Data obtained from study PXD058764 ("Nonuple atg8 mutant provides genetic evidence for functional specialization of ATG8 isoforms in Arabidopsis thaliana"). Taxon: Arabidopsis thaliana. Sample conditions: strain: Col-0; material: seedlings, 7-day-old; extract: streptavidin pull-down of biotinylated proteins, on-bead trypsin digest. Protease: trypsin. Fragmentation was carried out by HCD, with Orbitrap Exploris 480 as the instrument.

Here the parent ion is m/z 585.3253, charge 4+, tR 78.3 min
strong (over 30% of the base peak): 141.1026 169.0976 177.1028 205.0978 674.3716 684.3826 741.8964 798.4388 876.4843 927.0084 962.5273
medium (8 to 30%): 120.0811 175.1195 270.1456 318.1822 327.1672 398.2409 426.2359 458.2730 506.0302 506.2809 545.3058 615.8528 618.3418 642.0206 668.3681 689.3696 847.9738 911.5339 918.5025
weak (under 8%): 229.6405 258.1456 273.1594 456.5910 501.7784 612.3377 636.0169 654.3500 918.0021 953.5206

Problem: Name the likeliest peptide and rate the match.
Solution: GFLPATGVLN[Deamidated]HYRPVAVSPSVR
Assignment confidence: 90%
Also possible: none found

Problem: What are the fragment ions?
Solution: [(120.0811, "immonium F"), (141.1026, "internal-PA-CO"), (169.0976, "internal-PA"), (175.1195, "y1"), (177.1028, "a2"), (205.0978, "b2"), (229.6405, "y4^2"), (258.1456, "internal-TGV"), (270.1456, "internal-PAT"), (273.1594, "y5^2"), (318.1822, "b3"), (327.1672, "internal-PATG"), (426.2359, "internal-PATGV"), (456.5910, "y12^3"), (458.2730, "y4"), (506.0302, "y19^4"), (506.2809, "y19^4 iso1"), (545.3058, "y5"), (615.8528, "y11^2"), (618.3418, "y17^3"), (642.0206, "y18^3"), (674.3716, "y19^3"), (684.3826, "y12^2"), (741.8964, "y13^2"), (798.4388, "y14^2"), (847.9738, "y15^2"), (876.4843, "y16^2"), (911.5339, "y9"), (918.0021, "y17-H2O^2"), (918.5025, "y17-NH3^2"), (927.0084, "y17^2"), (953.5206, "b10-H2O"), (962.5273, "y18^2")]